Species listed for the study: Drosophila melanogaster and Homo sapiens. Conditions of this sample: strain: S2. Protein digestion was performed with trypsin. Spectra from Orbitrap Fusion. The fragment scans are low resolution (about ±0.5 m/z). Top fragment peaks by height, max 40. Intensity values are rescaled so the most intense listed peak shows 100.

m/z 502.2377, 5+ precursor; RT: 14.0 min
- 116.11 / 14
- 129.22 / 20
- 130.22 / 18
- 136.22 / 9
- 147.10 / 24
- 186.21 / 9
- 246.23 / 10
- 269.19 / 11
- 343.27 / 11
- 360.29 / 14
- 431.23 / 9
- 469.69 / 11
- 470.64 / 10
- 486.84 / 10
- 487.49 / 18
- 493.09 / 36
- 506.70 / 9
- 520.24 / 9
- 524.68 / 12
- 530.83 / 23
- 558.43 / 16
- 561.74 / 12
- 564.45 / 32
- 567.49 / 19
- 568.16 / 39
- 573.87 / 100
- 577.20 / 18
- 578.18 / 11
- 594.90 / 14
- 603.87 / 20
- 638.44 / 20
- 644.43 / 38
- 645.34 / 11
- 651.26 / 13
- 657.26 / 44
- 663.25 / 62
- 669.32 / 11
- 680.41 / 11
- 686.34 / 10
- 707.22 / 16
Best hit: HFSKYGLGDSDEEDELPTDPKK
Reliability: 0.90
Formula: C109H163N27O41 | Mass error: +0.9 ppm | Share of listed intensity explained: 15% | Backbone bonds with an ion: 4 of 21 | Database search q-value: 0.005 | From protein: Nuclear pore complex protein Nup98-Nup96 (Nup98-96, Q9VCH5) | Residues: 1027-1048 | Protein's organism: Drosophila melanogaster
Ions assigned:
147.10 → y1
343.27 → y6++
651.26 → y11++
663.25 → b5
136.22 → imm(Y)